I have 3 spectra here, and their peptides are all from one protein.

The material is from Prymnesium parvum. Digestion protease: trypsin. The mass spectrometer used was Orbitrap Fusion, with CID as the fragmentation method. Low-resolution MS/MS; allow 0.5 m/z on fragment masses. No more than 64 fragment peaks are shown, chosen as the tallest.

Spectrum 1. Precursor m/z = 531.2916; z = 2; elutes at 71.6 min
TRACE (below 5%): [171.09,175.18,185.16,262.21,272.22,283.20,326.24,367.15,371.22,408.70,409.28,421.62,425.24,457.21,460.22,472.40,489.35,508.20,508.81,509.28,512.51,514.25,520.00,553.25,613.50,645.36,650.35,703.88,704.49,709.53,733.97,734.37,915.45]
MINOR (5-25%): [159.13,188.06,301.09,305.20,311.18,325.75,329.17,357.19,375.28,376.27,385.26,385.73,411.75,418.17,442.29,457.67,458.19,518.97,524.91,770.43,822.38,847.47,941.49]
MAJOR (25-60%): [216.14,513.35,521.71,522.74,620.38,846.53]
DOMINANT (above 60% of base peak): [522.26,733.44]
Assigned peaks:
ion	m/z
a(2)+	188.06
b(2)+	216.14
a(3)+	301.09
y(3)+	305.20
b(3)-H2O+	311.18
b(3)+	329.17
b(4)-NH3+	425.24
b(4)+	442.29
precursor-H2O++	522.26
y(6)+	620.38
y(7)+	733.44
y(8)+	846.53
y(8)+ isotope	847.47
b(9)+	915.45
Candidates, best first:
1. NTLLSDISAK [confident, 99%]

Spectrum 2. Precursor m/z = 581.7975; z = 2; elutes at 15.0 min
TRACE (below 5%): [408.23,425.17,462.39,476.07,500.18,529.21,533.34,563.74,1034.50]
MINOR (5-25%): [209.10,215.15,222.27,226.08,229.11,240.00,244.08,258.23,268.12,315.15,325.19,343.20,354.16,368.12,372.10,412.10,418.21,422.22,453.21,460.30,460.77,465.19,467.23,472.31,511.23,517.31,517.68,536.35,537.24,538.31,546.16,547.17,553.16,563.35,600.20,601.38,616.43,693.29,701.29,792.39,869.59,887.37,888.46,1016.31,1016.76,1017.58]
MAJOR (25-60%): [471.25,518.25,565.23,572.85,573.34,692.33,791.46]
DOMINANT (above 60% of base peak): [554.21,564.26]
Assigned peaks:
ion	m/z
b(3)-H2O+	226.08
b(3)+	244.08
y(2)-H2O+	258.23
b(4)-H2O+	354.16
b(4)+	372.10
b(5)-H2O+	453.21
y(8)++	460.30
y(4)+	462.39
b(5)+	471.25
b(5)+ isotope	472.31
y(9)++	517.68
y(5)+	563.35
precursor-H2O++	572.85
b(6)+	600.20
b(6)+ isotope	601.38
y(6)+	692.33
y(6)+ isotope	693.29
b(7)+	701.29
y(7)+	791.46
y(7)+ isotope	792.39
b(9)+	887.37
b(10)+	1016.31
y(9)+	1034.50
Candidates, best first:
1. GADKVETSVEK [confident, 99%]

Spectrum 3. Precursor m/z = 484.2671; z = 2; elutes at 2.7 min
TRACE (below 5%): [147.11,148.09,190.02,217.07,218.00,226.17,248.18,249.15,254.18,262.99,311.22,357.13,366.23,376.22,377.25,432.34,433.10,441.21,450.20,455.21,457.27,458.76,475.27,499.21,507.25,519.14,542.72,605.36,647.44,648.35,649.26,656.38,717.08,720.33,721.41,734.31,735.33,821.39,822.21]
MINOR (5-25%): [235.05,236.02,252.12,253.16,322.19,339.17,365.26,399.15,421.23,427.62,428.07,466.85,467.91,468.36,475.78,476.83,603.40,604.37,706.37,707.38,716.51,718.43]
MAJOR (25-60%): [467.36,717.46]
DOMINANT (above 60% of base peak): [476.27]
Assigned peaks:
ion	m/z
y(1)+	147.11
b(2)-NH3+	235.05
y(2)+	248.18
b(2)+	252.12
b(3)+	365.26
b(3)+ isotope	366.23
y(3)+	376.22
y(5)+	603.40
y(6)+	716.51
b(7)+	821.39
Candidates, best first:
1. NHIQVQTK [confident, 99%]

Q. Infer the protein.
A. Eukaryotic translation initiation factor 3 subunit A (AB1Y20_015703, A0AB34JZA6).

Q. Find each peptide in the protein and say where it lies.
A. NHIQVQTK (210-217), NTLLSDISAK (373-382), GADKVETSVEK (645-655).

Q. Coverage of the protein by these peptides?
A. 3%, that is 29 of 1132 residues.